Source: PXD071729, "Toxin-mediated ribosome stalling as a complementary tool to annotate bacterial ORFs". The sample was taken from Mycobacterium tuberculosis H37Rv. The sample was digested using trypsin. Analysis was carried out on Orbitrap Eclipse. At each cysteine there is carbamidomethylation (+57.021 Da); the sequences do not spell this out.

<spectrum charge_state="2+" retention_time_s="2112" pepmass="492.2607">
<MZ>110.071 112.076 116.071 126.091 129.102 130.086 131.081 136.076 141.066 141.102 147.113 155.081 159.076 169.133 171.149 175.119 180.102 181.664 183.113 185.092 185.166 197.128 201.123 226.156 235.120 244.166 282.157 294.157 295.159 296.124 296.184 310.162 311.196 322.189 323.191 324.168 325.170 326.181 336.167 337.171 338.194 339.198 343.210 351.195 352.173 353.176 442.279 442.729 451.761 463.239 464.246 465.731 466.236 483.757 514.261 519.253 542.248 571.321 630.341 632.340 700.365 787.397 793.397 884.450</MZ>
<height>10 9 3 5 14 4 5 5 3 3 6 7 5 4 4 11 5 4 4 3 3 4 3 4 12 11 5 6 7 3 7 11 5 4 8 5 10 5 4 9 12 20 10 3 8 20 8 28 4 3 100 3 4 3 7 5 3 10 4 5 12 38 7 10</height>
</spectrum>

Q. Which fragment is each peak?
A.
y1 +R 175.119
y3 +PA 343.210
y4 +V 442.279
y5 +E 571.321
y6 +E 700.365
y7 +S 787.397
y8 +P 884.450
y8^2 442.729
b2 +VP 197.128
b5 +SEE 542.248
y3-NH3 326.181
a2 169.133

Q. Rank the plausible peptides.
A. VPSEEVPAR (99%)

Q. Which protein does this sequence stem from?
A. Alanine--tRNA ligase (alaS, P9WFW7), residues 744 to 752.